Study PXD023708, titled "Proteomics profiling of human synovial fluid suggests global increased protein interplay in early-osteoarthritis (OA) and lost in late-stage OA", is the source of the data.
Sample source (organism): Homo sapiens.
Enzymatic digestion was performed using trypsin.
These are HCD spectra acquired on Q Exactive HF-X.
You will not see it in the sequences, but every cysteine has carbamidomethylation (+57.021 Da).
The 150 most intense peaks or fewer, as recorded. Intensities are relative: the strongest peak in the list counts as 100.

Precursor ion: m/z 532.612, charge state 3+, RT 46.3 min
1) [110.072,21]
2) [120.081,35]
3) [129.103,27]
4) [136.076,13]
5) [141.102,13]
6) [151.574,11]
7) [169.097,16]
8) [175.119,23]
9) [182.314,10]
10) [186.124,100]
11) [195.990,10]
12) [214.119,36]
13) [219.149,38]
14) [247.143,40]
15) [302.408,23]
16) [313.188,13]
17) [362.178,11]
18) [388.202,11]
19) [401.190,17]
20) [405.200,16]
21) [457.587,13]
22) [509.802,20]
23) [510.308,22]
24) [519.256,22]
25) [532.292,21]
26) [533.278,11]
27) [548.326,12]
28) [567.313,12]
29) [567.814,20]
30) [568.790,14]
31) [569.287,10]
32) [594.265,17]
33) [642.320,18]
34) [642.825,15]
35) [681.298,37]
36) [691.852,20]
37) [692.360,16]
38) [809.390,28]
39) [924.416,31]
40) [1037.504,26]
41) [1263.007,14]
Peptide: NVVFVIDKSGSMSGR
Posterior probability: 0.99
Mods: none
Elemental formula: C68H114N20O22S
Monoisotopic mass: 1594.8137 Da
Matched intensity: 64%
Bond coverage: 9 of 14
Protein match: Inter-alpha-trypsin inhibitor heavy chain H4 (ITIH4, Q14624)
Species: Homo sapiens
Precursor neutral mass: 1594.814 Da
Order not fixed by the main ion series: N1-V2, G10-G14
Ion assignments: 186.12 is a2 | 247.14 is int VF | 219.15 is int VF-CO | 681.30 is y7 | 214.12 is b2 | 120.08 is Imm-F | 924.42 is y9 | 809.39 is y8 | 1037.50 is y10 | 175.12 is y1 | 519.26 is y10++ | 691.85 is y13++ | 642.32 is y12++ | 594.27 is y6 | 692.36 is y13++ M+1 | 405.20 is y8++ | 642.83 is y12++ M+1 | 568.79 is y11++ | 313.19 is b3 | 151.57 is y3-NH3++ | 569.29 is y11++ M+1